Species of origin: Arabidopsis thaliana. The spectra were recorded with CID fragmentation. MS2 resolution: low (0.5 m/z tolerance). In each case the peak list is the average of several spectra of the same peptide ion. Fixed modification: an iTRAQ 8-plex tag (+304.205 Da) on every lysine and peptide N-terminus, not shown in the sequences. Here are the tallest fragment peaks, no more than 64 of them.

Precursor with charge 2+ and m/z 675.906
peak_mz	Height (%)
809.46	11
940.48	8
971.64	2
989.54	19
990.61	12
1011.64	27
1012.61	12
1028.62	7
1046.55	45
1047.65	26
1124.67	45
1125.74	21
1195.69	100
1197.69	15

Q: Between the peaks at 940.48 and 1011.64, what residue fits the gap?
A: The gap amounts to 71.16; the matching residue is alanine (A) at residue mass 71.04.

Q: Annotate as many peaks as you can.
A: 989.54 = y10, 940.48 = b7, 1011.64 = b8, 1124.67 = b9, 1195.69 = b10, 971.64 = y10-H2O, 809.46 = b6-H2O, 990.61 = y10 M+1, 1012.61 = b8 M+1, 1125.74 = b9 M+1

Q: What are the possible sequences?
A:
1. GPAPLSLALAH (0.99)

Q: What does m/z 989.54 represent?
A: You are looking at y10 at m/z 989.54, which corresponds to the last 10 residues (PAPLSLALAH), charge 1+.

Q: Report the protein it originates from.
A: Cytochrome b6-f complex iron-sulfur subunit, chloroplastic (petC, Q9ZR03), residues 191 to 201.